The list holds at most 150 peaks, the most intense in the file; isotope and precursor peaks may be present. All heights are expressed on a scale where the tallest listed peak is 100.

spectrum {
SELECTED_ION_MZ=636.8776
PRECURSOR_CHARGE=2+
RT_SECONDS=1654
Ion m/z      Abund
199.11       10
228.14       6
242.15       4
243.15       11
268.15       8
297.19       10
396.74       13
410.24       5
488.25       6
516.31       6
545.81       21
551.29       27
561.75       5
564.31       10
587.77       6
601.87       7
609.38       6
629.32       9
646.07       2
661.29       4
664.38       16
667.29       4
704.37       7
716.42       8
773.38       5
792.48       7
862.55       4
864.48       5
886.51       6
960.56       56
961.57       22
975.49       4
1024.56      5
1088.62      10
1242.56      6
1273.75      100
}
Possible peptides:
1. AIGAPAKITGFAR - confident
Mods: none | Molecular formula: C58H97N17O15 | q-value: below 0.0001 | Species: Brucella abortus | Precursor neutral mass: 1271.741 Da | Residues the ladder does not order: A1-I2, T9-R13
Assignments: 551.29 [y5], 664.38 [y6], 792.48 [y7], 396.74 [y7++], 960.56 [y9], 516.31 [y10++], 1088.62 [y11], 242.15 [b3], 410.24 [b5], 609.38 [b7], 297.19 [internal PAK], 961.57 [y9 13C]

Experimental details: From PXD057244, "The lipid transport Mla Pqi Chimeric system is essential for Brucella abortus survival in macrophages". The sample analysed here came from Brucella abortus. The sample: material: cell lysate; extract: Strep-tag affinity pull-down of MpcA (MagStrep XT beads). Protease used: trypsin. Mass spectrometer: timsTOF Pro.